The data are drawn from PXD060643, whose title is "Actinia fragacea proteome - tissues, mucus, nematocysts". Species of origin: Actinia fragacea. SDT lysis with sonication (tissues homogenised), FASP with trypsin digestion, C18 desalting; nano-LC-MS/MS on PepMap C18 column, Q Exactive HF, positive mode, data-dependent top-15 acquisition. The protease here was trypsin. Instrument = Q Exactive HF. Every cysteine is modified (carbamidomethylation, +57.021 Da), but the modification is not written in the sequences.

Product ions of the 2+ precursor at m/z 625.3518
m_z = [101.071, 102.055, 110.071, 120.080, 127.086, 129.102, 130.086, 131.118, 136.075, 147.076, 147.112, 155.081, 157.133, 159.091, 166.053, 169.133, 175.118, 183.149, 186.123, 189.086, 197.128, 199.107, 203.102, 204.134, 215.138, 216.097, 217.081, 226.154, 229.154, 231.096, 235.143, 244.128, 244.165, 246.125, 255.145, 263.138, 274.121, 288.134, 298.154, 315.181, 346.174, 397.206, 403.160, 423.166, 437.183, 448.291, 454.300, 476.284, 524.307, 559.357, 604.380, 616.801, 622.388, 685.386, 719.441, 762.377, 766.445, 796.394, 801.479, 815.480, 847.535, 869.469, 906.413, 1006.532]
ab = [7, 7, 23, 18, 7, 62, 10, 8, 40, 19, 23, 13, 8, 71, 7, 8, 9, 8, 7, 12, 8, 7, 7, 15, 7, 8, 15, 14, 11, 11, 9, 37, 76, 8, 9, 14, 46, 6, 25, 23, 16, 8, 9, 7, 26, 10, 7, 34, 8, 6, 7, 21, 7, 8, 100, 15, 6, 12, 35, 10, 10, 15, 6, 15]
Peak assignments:
mz,ion
147.11,y1
244.17,y2
454.30,y4
622.39,y6
719.44,y7
847.54,y8
217.08,b2
403.16,b3
796.39,b7
1006.53,b9
129.10,y1-H2O
130.09,y1-NH3
226.15,y2-H2O
189.09,a2
476.28,internal PPAPI
102.06,imm(E)
159.09,imm(W)
Proposed sequence: SEWKPPAPIPK
P(correct): 99%
Elemental formula: C60H92N14O15; Monoisotopic mass: 1248.6867 Da; Mass error: +1.9 ppm; Matched intensity: 43%; Cleavages seen: 7 of 10; From protein: Radial spoke head protein 4 homolog A-like (LOC116306971, A0A6P8J0G5); Protein positions: 205-215; Measured neutral mass: 1248.689 Da